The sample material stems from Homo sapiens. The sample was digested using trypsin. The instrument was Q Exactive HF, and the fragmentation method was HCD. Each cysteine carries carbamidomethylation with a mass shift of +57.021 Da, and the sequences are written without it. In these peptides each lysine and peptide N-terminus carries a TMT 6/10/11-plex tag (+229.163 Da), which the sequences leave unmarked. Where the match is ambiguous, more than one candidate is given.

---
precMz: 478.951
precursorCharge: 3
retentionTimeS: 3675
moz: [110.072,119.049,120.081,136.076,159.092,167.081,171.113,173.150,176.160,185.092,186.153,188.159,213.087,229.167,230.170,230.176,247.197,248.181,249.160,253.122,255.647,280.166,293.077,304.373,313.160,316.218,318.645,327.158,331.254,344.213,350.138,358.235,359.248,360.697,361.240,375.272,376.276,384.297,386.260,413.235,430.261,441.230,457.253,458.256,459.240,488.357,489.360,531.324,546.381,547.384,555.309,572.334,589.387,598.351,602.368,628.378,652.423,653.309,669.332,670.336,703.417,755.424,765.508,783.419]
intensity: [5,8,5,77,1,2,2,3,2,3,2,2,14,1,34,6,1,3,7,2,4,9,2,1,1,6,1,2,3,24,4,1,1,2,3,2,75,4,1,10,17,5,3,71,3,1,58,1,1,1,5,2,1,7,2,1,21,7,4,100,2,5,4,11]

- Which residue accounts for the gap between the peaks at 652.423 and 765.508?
  A difference of 113.085 is observed; it matches leucine or isoleucine (L/I), residue mass 113.084.

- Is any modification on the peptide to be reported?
  The answer is no.

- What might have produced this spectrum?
  NNPDLYLK
Est. probability: 99%

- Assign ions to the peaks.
  Y immonium at 136.076, int PD-CO at 185.092, int PD at 213.087, intact tag at 230.170, a1 at 316.218, b1 at 344.213, y1-NH3 at 359.248, y1 at 376.276, a2 at 430.261, b2-NH3 at 441.230, b2 at 458.256, y2 at 489.360, b3 at 555.309, y3 at 652.423, b4-NH3 at 653.309, b4 at 670.336, a5 at 755.424, y4 at 765.508, b5 at 783.419

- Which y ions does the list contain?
  y1, y2, y3 and y4.

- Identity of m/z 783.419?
  Identity of m/z 783.419: b5 - the first 5 residues (NNPDL), charge 1+.

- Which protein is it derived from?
  Deoxyribonuclease TATDN1 (TATDN1, Q6P1N9), residues 87 to 94.

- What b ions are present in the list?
  b1, b2, b3, b4 and b5.